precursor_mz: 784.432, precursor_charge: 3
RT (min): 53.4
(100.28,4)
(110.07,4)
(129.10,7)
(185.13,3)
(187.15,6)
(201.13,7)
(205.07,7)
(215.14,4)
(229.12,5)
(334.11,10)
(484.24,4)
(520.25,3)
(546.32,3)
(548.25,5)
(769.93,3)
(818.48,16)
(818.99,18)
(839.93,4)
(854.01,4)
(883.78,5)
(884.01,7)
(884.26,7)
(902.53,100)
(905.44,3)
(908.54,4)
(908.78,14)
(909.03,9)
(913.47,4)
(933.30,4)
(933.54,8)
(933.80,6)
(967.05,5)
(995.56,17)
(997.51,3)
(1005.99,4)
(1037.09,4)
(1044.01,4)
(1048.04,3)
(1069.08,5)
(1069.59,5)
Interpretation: TLM[+15.9949]GEPAPAVDLEALVRALGVGR
Confidence in the match: 0.90
Intensity explained: 66%
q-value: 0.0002
Source protein: Indolepyruvate oxidoreductase subunit IorA (SAMN02745219_02830, A0A1M6KAT7)
Neutral mass: 2350.274 Da
Order not shown by the fragments: T1-L2, P8-R23
Peaks accounted for:
* 902.53 = y18^2
* 818.99 = y16^2 13C
* 995.56 = y20^2
* 818.48 = y16^2
* 334.11 = int M[+15.9949]GE
* 205.07 = int M[+15.9949]G
* 201.13 = int DL-CO
* 187.15 = a2
* 229.12 = int DL
* 1069.08 = y21^2
* 548.25 = b5
* 967.05 = y19^2
* 1037.09 = y21-CH4SO^2
* 215.14 = b2
* 854.01 = y17^2
* 484.24 = b5-CH4SO
* 185.13 = int AL
* 520.25 = a5

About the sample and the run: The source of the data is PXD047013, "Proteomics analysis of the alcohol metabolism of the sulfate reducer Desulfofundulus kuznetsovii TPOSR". The sample originates from Desulfofundulus sp. TPOSR. Recorded for this sample: strain: TPOSR (DSM 110707); genome: GCF_011393055.1; material: cells; treatment: lactate (20 mM) as electron donor; time: mid-exponential phase. The proteins were cleaved with trypsin. How were the spectra acquired? On Orbitrap Exploris 480, using HCD.